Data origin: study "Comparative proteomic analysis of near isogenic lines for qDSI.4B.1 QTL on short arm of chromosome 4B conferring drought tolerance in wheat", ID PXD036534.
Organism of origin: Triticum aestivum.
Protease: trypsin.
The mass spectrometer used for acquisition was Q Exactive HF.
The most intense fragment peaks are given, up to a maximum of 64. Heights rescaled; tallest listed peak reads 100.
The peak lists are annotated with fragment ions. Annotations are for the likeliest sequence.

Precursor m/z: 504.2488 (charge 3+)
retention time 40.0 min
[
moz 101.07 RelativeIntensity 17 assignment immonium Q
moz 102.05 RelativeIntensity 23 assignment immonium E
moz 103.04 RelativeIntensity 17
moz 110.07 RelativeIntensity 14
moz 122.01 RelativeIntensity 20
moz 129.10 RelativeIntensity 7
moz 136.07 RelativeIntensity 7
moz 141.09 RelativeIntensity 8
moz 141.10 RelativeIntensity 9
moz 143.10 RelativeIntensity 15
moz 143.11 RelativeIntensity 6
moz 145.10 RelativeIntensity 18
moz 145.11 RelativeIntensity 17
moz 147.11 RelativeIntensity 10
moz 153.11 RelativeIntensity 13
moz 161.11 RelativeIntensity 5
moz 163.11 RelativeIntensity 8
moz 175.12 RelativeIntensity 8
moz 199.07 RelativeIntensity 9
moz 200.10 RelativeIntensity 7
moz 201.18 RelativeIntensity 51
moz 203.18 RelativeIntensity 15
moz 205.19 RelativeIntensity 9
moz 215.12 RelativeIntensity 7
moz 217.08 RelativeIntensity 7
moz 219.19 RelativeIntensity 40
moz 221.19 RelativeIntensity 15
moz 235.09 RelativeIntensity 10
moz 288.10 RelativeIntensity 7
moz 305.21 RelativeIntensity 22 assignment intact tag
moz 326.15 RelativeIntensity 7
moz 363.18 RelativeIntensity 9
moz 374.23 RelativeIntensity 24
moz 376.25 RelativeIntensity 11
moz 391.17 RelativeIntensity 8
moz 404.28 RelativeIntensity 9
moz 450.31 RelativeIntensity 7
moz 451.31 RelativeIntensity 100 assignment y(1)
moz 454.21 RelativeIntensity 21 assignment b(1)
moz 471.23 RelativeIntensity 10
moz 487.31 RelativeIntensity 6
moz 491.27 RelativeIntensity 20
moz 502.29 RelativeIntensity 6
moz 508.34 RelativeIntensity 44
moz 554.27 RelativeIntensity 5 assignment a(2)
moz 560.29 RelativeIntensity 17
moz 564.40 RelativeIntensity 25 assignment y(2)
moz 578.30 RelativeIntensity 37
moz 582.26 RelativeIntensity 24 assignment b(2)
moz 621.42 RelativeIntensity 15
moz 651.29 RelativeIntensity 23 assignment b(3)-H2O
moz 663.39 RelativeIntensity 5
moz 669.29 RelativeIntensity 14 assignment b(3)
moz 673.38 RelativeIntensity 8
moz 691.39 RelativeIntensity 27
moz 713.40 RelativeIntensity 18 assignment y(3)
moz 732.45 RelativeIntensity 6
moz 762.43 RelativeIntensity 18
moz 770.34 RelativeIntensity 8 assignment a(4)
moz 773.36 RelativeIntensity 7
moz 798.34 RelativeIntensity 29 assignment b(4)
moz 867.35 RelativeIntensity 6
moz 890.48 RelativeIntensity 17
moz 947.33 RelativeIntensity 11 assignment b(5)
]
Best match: [iTRAQ8plex]-C[Methylthio]QSEC[Methylthio]LK[iTRAQ8plex]
Est. probability: 99%
Mods: an iTRAQ 8-plex tag on the N-terminus, methylthio (MMTS) blocking on C1, methylthio (MMTS) blocking on C5 and an iTRAQ 8-plex tag on K7 | Elemental formula: C47[13C]14H107N15[15N]2O18S4 | Share of listed intensity explained: 33% | Bonds covered: 6 of 6 | Observed mass: 1509.725 Da